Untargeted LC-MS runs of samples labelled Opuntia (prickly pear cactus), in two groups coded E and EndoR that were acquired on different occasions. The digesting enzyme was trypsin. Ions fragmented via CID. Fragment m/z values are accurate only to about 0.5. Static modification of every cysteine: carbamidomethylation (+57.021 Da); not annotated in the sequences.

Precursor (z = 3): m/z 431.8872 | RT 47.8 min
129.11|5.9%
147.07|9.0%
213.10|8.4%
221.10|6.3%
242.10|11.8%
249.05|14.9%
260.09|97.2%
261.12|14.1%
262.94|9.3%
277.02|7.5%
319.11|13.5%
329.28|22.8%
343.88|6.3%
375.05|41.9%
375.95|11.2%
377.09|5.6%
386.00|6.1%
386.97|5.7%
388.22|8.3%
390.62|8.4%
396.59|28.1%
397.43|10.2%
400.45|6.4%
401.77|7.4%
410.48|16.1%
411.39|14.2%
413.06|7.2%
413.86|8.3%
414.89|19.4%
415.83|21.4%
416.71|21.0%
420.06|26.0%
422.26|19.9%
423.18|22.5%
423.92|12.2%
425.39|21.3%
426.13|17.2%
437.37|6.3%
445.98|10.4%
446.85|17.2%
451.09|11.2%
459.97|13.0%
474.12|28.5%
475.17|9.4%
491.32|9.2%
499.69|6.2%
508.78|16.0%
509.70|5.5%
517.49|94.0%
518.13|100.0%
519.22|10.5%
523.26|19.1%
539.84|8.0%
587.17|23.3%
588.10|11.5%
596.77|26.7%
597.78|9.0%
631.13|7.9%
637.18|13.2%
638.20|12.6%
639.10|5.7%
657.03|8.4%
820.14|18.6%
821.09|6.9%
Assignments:
518.13	b9++
260.09	y2
375.05	y3
474.12	y4
596.77	y10++
329.28	b6++
523.26	y9++
820.14	b7
410.48	b7++
508.78	b9-H2O++
249.05	b2
319.11	y5++
637.18	y5
375.95	y3 iso1
451.09	b8-H2O++
475.17	y4 iso1
147.07	y1
821.09	b7 iso1
221.10	a2
386.00	b3
Ranking: {"TFHVGDYVDIK": "99%"}
Mods: none
Monoisotopic mass: 1292.6401 Da
Backbone bonds with an ion: 8 of 10
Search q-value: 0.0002
Precursor neutral mass: 1292.640 Da
Order taken from the database: V4-D6